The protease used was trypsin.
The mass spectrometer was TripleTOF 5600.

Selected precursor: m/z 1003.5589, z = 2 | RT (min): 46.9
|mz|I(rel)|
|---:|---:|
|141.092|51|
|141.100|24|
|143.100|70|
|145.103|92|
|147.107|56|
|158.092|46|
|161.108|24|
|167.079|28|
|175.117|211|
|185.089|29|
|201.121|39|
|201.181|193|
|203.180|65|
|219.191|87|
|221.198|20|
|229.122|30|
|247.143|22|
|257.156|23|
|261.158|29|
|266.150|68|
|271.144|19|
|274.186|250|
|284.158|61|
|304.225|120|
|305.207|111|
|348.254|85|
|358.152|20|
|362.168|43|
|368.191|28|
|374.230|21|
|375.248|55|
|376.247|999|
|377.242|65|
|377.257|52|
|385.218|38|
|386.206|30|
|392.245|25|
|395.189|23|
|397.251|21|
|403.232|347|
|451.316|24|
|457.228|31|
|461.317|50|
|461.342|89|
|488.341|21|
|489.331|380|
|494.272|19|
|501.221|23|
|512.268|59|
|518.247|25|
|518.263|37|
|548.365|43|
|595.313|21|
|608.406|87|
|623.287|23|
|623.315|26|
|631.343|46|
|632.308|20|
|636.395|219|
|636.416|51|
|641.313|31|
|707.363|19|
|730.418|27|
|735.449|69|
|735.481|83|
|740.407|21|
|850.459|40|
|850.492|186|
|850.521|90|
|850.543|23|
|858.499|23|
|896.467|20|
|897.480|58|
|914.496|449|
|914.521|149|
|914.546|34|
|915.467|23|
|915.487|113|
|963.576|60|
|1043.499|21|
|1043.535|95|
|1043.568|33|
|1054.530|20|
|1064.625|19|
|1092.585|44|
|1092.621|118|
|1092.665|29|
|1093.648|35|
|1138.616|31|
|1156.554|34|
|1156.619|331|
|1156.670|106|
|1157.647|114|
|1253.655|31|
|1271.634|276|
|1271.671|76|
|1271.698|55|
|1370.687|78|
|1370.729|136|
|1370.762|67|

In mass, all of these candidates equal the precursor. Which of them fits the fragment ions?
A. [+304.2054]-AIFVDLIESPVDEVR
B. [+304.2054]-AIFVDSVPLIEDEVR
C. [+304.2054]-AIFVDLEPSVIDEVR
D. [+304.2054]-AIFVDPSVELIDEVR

Best fit: C
b and y ions that find a matching peak: 14 for A, 12 for B, 18 for C and 13 for D.

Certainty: confident, 98%
Matched peaks:
mz,ion
158.09,y1-17
175.12,y1
247.14,int. FV
257.16,y2-17
261.16,int. IF
266.15,int. PSV-18
274.19,y2
284.16,int. PSV
348.25,a1
362.17,int. FVD
376.25,b1
385.22,y3-18
386.21,y3-17
403.23,y3
457.23,int. VDLE
461.34,a2
489.33,b2
501.22,y4-17
512.27,int. PSVID
518.26,y4
608.41,a3
631.34,y5
636.40,b3
641.31,int. PSVIDE
730.42,y6
735.48,b4
850.49,b5
896.47,y8-18
897.48,y8-17
914.50,y8
963.58,b6
1043.54,y9
1064.63,a7
1092.62,b7
1138.62,y10-18
1156.62,y10
1253.66,y11-18
1271.63,y11
1370.73,y12